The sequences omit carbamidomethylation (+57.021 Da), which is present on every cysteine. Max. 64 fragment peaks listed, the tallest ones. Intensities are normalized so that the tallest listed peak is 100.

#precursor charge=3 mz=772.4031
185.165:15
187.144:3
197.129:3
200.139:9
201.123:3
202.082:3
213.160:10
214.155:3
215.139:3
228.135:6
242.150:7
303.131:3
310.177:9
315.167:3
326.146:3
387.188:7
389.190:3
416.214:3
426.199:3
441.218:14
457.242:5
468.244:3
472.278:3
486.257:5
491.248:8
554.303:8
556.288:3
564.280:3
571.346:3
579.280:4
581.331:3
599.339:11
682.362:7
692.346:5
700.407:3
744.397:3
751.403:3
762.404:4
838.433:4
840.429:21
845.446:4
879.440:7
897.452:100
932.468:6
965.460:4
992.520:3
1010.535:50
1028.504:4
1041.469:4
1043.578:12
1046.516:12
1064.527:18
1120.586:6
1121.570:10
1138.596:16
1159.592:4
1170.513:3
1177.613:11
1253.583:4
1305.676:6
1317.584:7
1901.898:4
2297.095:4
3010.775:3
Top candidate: VLGTDIYTSNLQIGGTQIMYK (0.99)
Elemental formula: C103H167N25O33S; Theoretical neutral mass: 2314.1879 Da; Matched intensity: 78%; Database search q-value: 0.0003; Protein match: Acetyl-CoA carboxylase, mitochondrial (HFA1, P32874); Location: 1810-1830; Organism: Saccharomyces cerevisiae; Stretches of unproven order: V1-L2, G3-D5, T8-N10, G15-T16, Y20-K21
Assigned peaks:
| m/z | ion |
|---|---|
| 310.177 | y2 +YK |
| 441.218 | y3 +M |
| 554.303 | y4 +I |
| 682.362 | y5 +Q |
| 840.429 | y7 +GT |
| 897.452 | y8 +G |
| 1010.535 | y9 +I |
| 1138.596 | y10 +Q |
| 213.160 | b2 +VL |
| 486.257 | b5 +GTD |
| 599.339 | b6 +I |
| 762.404 | b7 +Y |
| 1064.527 | b10 +TSN |
| 1177.613 | b11 +L |
| 1305.676 | b12 +Q |
| 879.440 | y8-H2O |
| 992.520 | y9-H2O |
| 1120.586 | y10-H2O |
| 1121.570 | y10-NH3 |
| 468.244 | b5-H2O |
| 581.331 | b6-H2O |
| 744.397 | b7-H2O |
| 845.446 | b8-H2O |
| 932.468 | b9-H2O |
| 1046.516 | b10-H2O |
| 1159.592 | b11-H2O |
| 185.165 | a2 |
| 571.346 | a6 |
| 200.139 | int NL-CO |
| 202.082 | int SN |
| 214.155 | int LQ-CO |
| 228.135 | int NL |
| 242.150 | int LQ |
| 303.131 | int TSN |
| 315.167 | int SNL |
| 387.188 | int LGTD |
| 416.214 | int TSNL |

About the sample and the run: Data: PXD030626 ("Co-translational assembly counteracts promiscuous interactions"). The sample under study is from Saccharomyces cerevisiae. Experimental condition: material: affinity pull-down eluate. Proteins were subjected to digestion with trypsin. The spectra were recorded on Orbitrap Fusion Lumos. Fragment m/z values are singly charged equivalents where a charge could be assigned, and as recorded otherwise.